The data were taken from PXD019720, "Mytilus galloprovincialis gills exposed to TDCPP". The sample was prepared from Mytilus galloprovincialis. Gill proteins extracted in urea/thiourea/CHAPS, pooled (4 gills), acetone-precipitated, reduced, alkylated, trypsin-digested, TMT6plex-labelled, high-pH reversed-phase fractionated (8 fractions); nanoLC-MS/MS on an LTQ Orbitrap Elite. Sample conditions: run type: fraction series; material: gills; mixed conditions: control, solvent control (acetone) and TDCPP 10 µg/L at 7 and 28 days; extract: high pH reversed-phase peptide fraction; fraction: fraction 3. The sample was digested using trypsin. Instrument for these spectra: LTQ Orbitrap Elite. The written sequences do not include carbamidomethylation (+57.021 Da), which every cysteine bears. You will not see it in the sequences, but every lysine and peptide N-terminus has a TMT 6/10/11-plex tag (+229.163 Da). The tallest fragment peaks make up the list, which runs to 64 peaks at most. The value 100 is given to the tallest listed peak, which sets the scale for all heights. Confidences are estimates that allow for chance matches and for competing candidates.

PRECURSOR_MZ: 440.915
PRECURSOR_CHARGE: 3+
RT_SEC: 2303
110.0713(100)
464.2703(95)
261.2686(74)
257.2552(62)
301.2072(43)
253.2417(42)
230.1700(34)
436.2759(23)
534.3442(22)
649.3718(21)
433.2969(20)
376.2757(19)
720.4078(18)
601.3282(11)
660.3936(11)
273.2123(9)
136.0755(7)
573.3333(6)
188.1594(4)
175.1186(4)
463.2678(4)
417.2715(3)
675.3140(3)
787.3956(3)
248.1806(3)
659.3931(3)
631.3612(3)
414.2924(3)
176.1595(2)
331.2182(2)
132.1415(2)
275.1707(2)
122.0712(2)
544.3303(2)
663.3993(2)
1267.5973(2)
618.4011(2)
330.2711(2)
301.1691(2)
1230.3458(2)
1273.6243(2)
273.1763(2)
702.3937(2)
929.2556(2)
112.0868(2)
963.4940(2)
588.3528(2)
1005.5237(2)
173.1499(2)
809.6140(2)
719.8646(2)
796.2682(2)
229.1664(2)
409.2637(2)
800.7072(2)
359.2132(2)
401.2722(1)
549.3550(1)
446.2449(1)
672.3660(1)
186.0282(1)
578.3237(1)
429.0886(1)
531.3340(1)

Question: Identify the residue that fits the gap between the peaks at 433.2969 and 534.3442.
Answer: The spacing comes out at 101.0473. That corresponds to threonine (T), residue mass 101.0477.

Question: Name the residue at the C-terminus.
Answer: K, that is, lysine.

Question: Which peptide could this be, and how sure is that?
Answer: AYHADTGK [high]

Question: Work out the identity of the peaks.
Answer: imm(H) (110.07), imm(Y) (136.08), cleaved tag (230.17), a1+ (273.21), b3++ (301.17), b1+ (301.21), y1+ (376.28), y2+ (433.30), a2+ (436.28), b2+ (464.27), y3+ (534.34), a3+ (573.33), b3+ (601.33), y4-H2O+ (631.36), y4+ (649.37), b4+ (672.37), y5-H2O+ (702.39), y5+ (720.41), b5+ (787.40)

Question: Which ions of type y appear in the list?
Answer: y1, y2, y3, y4 and y5.